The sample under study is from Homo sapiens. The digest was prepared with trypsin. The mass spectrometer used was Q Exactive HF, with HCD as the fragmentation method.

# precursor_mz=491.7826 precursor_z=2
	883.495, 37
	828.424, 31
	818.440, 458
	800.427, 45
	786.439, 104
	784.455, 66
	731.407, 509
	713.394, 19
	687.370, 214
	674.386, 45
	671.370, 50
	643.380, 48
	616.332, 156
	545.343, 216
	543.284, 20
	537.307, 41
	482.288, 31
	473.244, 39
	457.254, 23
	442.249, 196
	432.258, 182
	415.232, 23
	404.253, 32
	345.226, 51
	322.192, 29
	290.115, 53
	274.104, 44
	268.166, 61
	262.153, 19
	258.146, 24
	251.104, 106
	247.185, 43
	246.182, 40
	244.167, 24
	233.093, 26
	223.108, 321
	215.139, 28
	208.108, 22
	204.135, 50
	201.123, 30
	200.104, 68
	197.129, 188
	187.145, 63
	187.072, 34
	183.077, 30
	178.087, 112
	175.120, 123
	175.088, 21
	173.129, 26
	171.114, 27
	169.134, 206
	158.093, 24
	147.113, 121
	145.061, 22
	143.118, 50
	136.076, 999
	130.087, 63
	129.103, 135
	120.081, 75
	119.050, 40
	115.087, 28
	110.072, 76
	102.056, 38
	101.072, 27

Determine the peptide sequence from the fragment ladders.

Precursor (2+) at m/z 491.7826: neutral mass 981.551 Da.

With water plus a proton (19.018) as the starting point, the y ladder from the C-terminus reads:
y1 147.113: +128.095 = K
y2 204.135: +57.022 = G
y4 404.253: +200.118 = a mass that would fit L/I + S, or T + V
y6 616.332: +212.079 = a mass that would fit D + P
y7 687.370: +71.038 = A
y8 786.439: +99.069 = V
y9 883.495: +97.056 = P
Interval from the last y ion to the full peptide (MH+): 99.06 = V

These singly charged ions give only part of the sequence: VPVA<gap 212.079><gap 200.118>GK.

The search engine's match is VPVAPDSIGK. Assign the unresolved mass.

212.079 Da is PD, whose residues add up to 212.080.
200.118 Da is SI, whose residues add up to 200.116.
The whole peptide comes to 981.549 Da, against 981.551 measured.

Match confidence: confident
Identified fragments: 818.440 [b9-H2O+], 687.370 [y7+], 169.134 [a2+], 442.249 [y9++], 197.129 [b2+], 616.332 [y6+], 129.103 [y1-H2O+], 147.113 [y1+], 786.439 [y8+], 130.087 [y1-NH3+], 268.166 [internal-PVA], 204.135 [y2+], 883.495 [y9+], 404.253 [y4+], 258.146 [internal-SIG]